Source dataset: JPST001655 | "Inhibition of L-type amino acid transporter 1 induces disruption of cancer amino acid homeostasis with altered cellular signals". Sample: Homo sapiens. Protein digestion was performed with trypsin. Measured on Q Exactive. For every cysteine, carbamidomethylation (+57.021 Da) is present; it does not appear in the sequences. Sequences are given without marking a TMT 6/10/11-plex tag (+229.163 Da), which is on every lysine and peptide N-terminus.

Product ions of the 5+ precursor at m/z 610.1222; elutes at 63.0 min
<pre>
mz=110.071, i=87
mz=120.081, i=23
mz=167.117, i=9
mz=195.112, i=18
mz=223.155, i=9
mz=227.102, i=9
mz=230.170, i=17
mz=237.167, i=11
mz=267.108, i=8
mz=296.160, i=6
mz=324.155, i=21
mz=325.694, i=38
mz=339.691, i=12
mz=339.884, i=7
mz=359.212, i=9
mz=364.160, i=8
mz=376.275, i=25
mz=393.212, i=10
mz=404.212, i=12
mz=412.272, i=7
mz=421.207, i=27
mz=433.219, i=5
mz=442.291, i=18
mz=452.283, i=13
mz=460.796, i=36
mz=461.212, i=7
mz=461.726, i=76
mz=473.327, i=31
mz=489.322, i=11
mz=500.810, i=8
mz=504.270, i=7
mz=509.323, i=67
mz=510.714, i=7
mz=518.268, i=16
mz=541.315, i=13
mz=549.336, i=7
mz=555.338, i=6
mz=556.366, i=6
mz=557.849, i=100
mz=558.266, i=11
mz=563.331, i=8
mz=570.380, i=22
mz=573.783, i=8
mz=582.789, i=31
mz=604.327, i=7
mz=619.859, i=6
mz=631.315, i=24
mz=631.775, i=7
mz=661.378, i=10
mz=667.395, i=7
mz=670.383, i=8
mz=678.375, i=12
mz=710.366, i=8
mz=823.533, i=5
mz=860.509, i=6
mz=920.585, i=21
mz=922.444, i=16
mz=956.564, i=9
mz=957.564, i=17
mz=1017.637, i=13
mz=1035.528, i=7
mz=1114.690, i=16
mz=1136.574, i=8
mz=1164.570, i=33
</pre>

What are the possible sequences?
ELS[Phospho]HEDLEPPPEHIPPPPRPPK
Conf.: firm

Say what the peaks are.
y(1) at 376.275 | y(2) at 473.327 | y(2)++ at 237.167 | y(3) at 570.380 | y(5) at 823.533 | y(5)++ at 412.272 | y(6) at 920.585 | y(6)++ at 460.796 | y(7) at 1017.637 | y(7)++ at 509.323 | y(7)+++ at 339.884 | y(8) at 1114.690 | y(8)++ at 557.849 | y(13)+++ at 563.331 | b(1) at 359.212 | b(6)++ at 510.714 | b(8)++ at 631.775 | y(6)-NH3++ at 452.283 | y(7)-NH3++ at 500.810 | y(8)-NH3++ at 549.336 | b(3)-H3PO4 at 541.315 | b(4)-H3PO4 at 678.375 | b(4)-H3PO4++ at 339.691 | b(5)-H3PO4++ at 404.212 | b(6)-H3PO4 at 922.444 | b(6)-H3PO4++ at 461.726 | b(7)-H3PO4 at 1035.528 | b(7)-H3PO4++ at 518.268 | b(8)-H3PO4 at 1164.570 | b(8)-H3PO4++ at 582.789 | b(9)-H3PO4++ at 631.315 | int PP-CO at 167.117 | int PP at 195.112 | int EP at 227.102 | int HE at 267.108 | int EPP at 324.155 | int PEH at 364.160 | int EPPP at 421.207 | int PPEH at 461.212 | int PPPEH at 558.266 | Imm-H at 110.071 | cleaved tag at 230.170